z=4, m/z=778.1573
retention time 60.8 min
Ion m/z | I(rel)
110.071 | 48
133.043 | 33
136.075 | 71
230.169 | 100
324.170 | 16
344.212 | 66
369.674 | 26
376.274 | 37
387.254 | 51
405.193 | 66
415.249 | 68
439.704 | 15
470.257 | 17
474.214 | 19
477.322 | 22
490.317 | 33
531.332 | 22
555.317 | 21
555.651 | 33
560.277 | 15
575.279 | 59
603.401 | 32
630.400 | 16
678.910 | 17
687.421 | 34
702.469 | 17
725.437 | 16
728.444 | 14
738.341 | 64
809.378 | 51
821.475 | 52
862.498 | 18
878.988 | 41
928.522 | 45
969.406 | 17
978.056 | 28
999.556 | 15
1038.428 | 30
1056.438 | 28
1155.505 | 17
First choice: [TMT6plex]-QGC[Carbamidomethyl]YAC[Carbamidomethyl]SVVVDGEVK[TMT6plex]HC[Carbamidomethyl]VINK[TMT6plex] (prob. 99%)
Precursor error: -4.1 ppm
Share of listed intensity explained: 71%
Precursor neutral mass: 3108.600 Da
Residues the ladder does not order: Q1-G2, G12-E13
Interpreted peaks:
  230.169 intact tag
  136.075 imm. Y
  415.249 b2
  738.341 b4
  575.279 b3
  821.475 y10^2
  387.254 a2
  809.378 b5
  110.071 imm. H
  928.522 y12^2
  878.988 y11^2
  376.274 y1
  490.317 y2
  133.043 imm. C(cam)
  603.401 y3
  1038.428 b7-18
  978.056 y13^2
  1056.438 b7
  862.498 y5
  702.469 y4
  678.910 y7^2
  969.406 b6
  1155.505 b8
  999.556 y6
  728.444 y8^2

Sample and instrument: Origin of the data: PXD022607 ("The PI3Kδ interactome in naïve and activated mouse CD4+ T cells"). The sample is from Mus musculus. Experimental condition: material: CD4+ T cell blasts; extract: streptavidin affinity purification; mixed: p110δ-AviTag vs control pull-down, unstimulated vs TCR-stimulated. Proteolytic enzyme: trypsin. Acquisition details: instrument Q Exactive Plus, fragmentation HCD.